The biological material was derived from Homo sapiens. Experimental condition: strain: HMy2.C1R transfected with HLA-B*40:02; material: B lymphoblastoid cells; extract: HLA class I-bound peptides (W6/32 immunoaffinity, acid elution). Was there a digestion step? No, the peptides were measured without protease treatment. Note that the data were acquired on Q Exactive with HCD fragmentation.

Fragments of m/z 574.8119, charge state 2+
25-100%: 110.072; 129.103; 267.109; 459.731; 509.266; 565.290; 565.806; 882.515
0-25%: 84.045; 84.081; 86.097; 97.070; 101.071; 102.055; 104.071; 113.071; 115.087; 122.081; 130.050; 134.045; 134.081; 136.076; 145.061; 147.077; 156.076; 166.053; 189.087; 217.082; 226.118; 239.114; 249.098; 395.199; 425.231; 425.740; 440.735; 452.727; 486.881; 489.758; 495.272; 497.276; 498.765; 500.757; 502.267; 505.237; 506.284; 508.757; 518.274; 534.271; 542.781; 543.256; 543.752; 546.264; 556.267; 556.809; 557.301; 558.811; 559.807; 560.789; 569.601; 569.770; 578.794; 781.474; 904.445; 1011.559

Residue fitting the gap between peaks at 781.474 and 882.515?
The gap comes to 101.041. The residue that fits is threonine (T), residue mass 101.048.

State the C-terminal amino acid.
Leucine or isoleucine (L/I).

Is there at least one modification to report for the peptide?
Modifications to report: none.

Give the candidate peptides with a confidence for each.
HETKRHEVL
How sure: 99%

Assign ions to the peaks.
84.05: imm(E-H2O), 84.08: imm(K-NH3), 86.10: imm(L/I), 102.06: imm(E), 110.07: imm(H), 239.11: a2, 249.10: b2-H2O, 267.11: b2, 459.73: b7²⁺, 497.28: y4, 500.76: b8-NH3²⁺, 506.28: y8²⁺, 509.27: b8²⁺, 565.81: prec-H2O²⁺, 781.47: y6, 882.52: y7, 1011.56: y8

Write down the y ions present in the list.
y4, y6, y7 and y8.

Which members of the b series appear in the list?
b2, b7 and b8.